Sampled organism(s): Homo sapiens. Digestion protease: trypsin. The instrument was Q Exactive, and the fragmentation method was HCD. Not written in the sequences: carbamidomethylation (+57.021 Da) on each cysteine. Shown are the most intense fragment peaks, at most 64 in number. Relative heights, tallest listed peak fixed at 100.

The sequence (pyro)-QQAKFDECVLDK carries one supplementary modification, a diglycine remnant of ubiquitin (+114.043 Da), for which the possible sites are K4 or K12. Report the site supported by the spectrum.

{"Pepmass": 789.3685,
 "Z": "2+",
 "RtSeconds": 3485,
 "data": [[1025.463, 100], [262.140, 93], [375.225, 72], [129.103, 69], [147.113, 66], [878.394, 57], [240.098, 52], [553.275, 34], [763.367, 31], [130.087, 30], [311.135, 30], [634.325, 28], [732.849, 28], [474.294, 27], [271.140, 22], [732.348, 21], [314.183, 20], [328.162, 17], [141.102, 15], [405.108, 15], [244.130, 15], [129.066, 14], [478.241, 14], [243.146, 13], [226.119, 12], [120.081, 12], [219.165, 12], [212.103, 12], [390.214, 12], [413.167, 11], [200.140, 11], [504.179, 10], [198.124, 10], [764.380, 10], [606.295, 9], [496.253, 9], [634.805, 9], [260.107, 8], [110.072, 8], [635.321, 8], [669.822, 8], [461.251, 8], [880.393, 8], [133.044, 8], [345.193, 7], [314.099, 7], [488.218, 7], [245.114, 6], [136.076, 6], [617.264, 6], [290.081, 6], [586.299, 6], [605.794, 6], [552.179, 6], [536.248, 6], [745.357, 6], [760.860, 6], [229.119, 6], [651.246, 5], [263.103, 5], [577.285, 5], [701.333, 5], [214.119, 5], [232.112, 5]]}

It is K4, and not K12, that fits y2 at 262.140, y3 at 375.225 and y8 at 1025.463. The peptide is (pyro)-QQAK(gg)FDECVLDK; the site is K4.

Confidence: confident
Ion assignments:
* 120.081 = F immonium
* 129.103 = y1-H2O
* 130.087 = y1-NH3
* 133.044 = C(cam) immonium
* 147.113 = y1
* 212.103 = a2
* 229.119 = int(LD)
* 232.112 = int(CV-CO)
* 240.098 = b2
* 244.130 = y2-H2O
* 245.114 = y2-NH3
* 260.107 = int(CV)
* 262.140 = y2
* 263.103 = int(FD)
* 290.081 = int(EC)
* 311.135 = b3
* 314.183 = int(AK(gg))
* 375.225 = y3
* 390.214 = int(K(gg)F)
* 405.108 = int(DEC)
* 461.251 = int(AK(gg)F)
* 474.294 = y4
* 488.218 = int(CVLD)
* 504.179 = int(DECV)
* 536.248 = b4-NH3
* 552.179 = int(FDEC)
* 553.275 = b4
* 634.325 = y5
* 669.822 = y10 2+
* 745.357 = y6-H2O
* 763.367 = y6
* 878.394 = y7
* 1025.463 = y8